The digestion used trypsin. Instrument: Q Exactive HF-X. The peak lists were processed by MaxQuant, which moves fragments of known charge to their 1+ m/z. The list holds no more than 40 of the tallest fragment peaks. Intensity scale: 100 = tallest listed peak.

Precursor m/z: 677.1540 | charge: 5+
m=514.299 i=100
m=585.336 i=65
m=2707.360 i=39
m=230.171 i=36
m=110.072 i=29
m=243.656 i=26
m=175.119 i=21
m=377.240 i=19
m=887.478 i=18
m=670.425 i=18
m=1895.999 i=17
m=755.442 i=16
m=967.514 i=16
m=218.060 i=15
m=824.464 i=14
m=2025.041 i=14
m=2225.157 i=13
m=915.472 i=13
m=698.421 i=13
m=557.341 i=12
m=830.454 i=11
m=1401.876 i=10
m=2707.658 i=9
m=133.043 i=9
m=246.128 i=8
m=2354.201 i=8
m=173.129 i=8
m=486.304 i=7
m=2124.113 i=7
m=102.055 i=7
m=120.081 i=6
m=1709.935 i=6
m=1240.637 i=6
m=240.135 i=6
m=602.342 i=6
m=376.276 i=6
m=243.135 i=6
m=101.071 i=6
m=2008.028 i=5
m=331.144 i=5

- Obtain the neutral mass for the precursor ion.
  The neutral mass is 3380.734 Da, from (m/z − 1.00728) × 5.

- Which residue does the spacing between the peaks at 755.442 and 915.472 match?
  The match is cysteine (C) with carbamidomethylation: gap 160.030, residue mass 160.031.

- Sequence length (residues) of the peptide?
  Its length is 24 residues.

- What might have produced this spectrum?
  1. (+229.16)-FHAIGC(+57.02)LETVEGEK(+229.16)QQEHEVQWLR	very high, 99%

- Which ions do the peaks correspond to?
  {"514.299": "b2", "585.336": "b3", "230.171": "tag ion", "110.072": "imm(H)", "175.119": "y1", "377.240": "b1", "887.478": "a6", "670.425": "a4", "1895.999": "y13", "755.442": "b5", "967.514": "y7", "218.060": "int GC(+57.02)", "2025.041": "y14", "2225.157": "y16", "915.472": "b6", "698.421": "b4", "557.341": "a3", "830.454": "y6", "133.043": "imm(C(cam))", "2354.201": "y17", "486.304": "a2", "2124.113": "y15", "102.055": "imm(E)", "120.081": "imm(F)", "1709.935": "y11", "1240.637": "b9-18", "602.342": "y4", "243.135": "int LE", "101.071": "imm(Q)", "2008.028": "y14-17", "331.144": "int IGC(+57.02)"}

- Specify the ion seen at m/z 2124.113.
  m/z 2124.113 is y15: the last 15 residues (VEGEKQQEHEVQWLR), charge 1+.

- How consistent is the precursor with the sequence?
  The theoretical value, m/z 677.1541, yields a relative error of -0.2 ppm.

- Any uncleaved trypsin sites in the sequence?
  Total missed: 1 (after K14).

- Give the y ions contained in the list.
  y1, y4, y6, y7, y11, y13, y14, y15, y16 and y17.